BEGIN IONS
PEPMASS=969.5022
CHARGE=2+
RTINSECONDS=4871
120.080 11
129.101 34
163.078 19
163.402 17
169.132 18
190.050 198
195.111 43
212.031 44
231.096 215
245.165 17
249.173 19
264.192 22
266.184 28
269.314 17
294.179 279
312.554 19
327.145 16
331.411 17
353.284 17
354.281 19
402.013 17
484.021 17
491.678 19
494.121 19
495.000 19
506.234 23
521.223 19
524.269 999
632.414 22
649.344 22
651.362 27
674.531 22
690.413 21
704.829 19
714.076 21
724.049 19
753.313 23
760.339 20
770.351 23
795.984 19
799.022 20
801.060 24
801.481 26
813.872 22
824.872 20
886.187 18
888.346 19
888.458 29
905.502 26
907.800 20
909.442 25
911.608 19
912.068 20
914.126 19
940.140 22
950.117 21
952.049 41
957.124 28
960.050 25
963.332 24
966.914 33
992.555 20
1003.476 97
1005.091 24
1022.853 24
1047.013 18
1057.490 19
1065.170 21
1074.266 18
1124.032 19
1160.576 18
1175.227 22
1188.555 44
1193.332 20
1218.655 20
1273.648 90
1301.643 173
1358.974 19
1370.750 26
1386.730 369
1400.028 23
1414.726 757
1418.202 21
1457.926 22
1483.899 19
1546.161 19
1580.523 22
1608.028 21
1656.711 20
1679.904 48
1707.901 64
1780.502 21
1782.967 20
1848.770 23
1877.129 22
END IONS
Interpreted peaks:
231.096  y_2
524.269  y_5
888.458  b_8
1003.476  b_9
1188.555  b_11
1301.643  b_12
1414.726  b_13
1707.901  b_16
1057.490  b_10-NH3
1160.576  a_11
1273.648  a_12
1386.730  a_13
1679.904  a_16
195.111  int PP
294.179  int PPV
120.080  imm F
Peptide call: SSPAFRIEDANLIPPVPD
Estimated confidence: high
Mods: none | Theoretical neutral mass: 1936.9894 Da | Precursor error: +0.2 ppm | Cleavages seen: 6 of 17 | From protein: Thrombospondin-1 (THBS1, P07996) | Protein positions: 55-72 | Protein's organism: Homo sapiens | Neutral mass: 1936.990 Da | Stretches of unproven order: S1-E8, A10-N11, P14-V16, P17-D18

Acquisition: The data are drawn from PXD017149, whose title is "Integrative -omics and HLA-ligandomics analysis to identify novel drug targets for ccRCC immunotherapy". Material from Homo sapiens was analysed. Protease: none. Fragment spectra were generated by HCD and measured on LTQ Orbitrap.